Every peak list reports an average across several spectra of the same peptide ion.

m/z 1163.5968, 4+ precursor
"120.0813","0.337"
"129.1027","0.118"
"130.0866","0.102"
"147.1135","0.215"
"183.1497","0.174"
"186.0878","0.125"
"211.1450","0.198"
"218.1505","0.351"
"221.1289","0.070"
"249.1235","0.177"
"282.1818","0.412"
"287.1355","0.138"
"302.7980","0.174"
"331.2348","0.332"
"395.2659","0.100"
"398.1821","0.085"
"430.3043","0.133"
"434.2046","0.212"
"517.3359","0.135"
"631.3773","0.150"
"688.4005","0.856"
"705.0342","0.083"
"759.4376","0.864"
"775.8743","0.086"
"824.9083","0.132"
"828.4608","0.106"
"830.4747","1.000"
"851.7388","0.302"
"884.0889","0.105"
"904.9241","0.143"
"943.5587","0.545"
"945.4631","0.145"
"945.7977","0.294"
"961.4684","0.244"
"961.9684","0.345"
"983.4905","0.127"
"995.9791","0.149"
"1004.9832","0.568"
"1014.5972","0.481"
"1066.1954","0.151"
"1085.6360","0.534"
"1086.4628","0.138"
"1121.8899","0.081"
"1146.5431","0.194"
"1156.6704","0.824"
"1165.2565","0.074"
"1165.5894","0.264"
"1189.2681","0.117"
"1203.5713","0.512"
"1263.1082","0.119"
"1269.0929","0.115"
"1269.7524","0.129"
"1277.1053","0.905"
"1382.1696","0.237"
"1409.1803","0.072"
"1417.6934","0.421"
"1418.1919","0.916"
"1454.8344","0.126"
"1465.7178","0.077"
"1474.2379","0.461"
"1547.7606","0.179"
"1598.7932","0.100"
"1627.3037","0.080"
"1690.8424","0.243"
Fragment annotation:
imm(F): 120.08
y1-H2O: 129.10
y1-NH3: 130.09
y1: 147.11
internal-PL-CO: 183.15
internal-AN: 186.09
internal-PL: 211.15
y2: 218.15
internal-FT-CO: 221.13
internal-FT: 249.12
internal-PLA: 282.18
y3: 331.23
internal-PLAI: 395.27
y4: 430.30
y5: 517.34
y6: 631.38
y7: 688.40
y8: 759.44
b15++: 824.91
y9: 830.47
b16++: 904.92
y10: 943.56
b25+++: 945.80
b17++: 961.47
b17++ iso1: 961.97
b26+++: 983.49
b18-H2O++: 995.98
b18++: 1004.98
y11: 1014.60
b28+++: 1066.20
y12: 1085.64
b9: 1086.46
b20++: 1146.54
y13: 1156.67
b22-NH3++: 1269.09
y14: 1269.75
b25-H2O++: 1409.18
b25++: 1418.19
b26-H2O++: 1465.72
b28++: 1598.79
b29++: 1627.30
First choice: DDFANETHRPLGPVVC(cam)ISPWN(deam)FPLAIFTGQ(deam)IAAALAAGNSVLAK
Estimated probability: 95%
Alternative assignments: DDFAN(deam)ETHRPLGPVVC(cam)ISPWN(deam)FPLAIFTGQIAAALAAGNSVLAK (5%)
Modifications: carbamidomethylation on C16, deamidation on N21 and deamidation on Q30
Explained intensity: 70%
Species: Escherichia coli
Order not fixed by the main ion series: D1-R9, P10-V15, P19-W20, N21-A25, F27-T28

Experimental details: The specimen is from Escherichia coli. MS/MS fragmentation: HCD.